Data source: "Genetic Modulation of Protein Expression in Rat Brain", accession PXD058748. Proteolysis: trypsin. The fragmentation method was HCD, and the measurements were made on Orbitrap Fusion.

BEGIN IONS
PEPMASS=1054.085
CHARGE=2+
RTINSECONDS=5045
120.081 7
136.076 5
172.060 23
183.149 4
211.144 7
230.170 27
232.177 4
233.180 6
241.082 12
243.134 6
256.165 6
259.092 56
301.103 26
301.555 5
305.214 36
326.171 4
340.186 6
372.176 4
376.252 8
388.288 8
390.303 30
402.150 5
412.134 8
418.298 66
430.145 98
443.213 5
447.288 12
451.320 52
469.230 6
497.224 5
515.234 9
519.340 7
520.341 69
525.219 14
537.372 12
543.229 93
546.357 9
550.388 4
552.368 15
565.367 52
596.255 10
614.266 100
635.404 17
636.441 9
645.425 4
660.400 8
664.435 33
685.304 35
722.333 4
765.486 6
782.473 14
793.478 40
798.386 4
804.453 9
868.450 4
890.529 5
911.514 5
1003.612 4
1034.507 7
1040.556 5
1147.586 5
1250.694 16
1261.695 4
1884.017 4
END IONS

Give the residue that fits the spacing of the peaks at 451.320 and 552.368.
The difference is 101.048, which corresponds to threonine (T), residue mass 101.048.

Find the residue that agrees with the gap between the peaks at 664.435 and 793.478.
A gap of 129.043 fits glutamate (E), residue mass 129.043.

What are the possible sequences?
[+304.2071]-LFVEPLEEFM[+15.9949]TK[+304.2071]
Match probability: 99%

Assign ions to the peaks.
[(120.081, "imm(F)"), (305.214, "intact tag"), (326.171, "int VEP"), (340.186, "int EPL"), (372.176, "int LEE"), (390.303, "a(1)"), (418.298, "b(1)"), (451.320, "y(1)"), (469.230, "int EPLE"), (537.372, "a(2)"), (552.368, "y(2)"), (565.367, "b(2)"), (635.404, "y(3)-64"), (636.441, "a(3)"), (664.435, "b(3)"), (765.486, "a(4)"), (782.473, "y(4)-64"), (793.478, "b(4)"), (890.529, "b(5)"), (911.514, "y(5)-64"), (1003.612, "b(6)"), (1040.556, "y(6)-64"), (1250.694, "y(8)-64"), (1261.695, "b(8)")]

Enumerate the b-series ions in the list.
b1, b2, b3, b4, b5, b6 and b8.

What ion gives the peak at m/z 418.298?
The peak at m/z 418.298 comes from b(1), that is, the first residue (L), charge 1+.